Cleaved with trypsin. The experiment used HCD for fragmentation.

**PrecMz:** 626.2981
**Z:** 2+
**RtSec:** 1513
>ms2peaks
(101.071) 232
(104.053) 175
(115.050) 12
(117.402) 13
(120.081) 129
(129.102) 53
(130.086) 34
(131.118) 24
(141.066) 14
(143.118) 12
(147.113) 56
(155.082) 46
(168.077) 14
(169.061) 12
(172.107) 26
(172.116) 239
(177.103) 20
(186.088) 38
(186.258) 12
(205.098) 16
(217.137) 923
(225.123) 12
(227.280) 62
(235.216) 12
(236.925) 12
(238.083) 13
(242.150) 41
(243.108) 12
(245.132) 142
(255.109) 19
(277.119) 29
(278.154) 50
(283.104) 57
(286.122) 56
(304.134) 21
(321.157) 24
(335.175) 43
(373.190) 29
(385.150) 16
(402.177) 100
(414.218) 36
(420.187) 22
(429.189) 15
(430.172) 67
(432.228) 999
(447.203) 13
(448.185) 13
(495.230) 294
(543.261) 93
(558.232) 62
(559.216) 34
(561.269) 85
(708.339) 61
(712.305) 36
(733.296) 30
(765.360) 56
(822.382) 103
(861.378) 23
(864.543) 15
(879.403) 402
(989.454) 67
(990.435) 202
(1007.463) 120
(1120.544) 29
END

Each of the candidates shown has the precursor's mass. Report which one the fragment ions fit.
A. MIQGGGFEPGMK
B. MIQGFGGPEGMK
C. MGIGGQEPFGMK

A: MIQGGGFEPGMK.

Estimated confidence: high
Annotation:
Imm-Q 101.071
Imm-M 104.053
int. GG 115.050
Imm-F 120.081
y1-H2O+ 129.102
y1-NH3+ 130.086
y1+ 147.113
int. PG 155.082
int. GF-CO 177.103
int. QG 186.088
int. GF 205.098
a2+ 217.137
int. IQ 242.150
int. QGG 243.108
b2+ 245.132
int. FE 277.119
y2+ 278.154
int. PGM 286.122
y3+ 335.175
b3+ 373.190
y4-H2O+ 414.218
y4+ 432.228
y10-H2O++ 495.230
y5-H2O+ 543.261
y5+ 561.269
y6+ 708.339
y7+ 765.360
y8+ 822.382
y9+ 879.403
y10-H2O+ 989.454
y10-NH3+ 990.435
y10+ 1007.463
y11+ 1120.544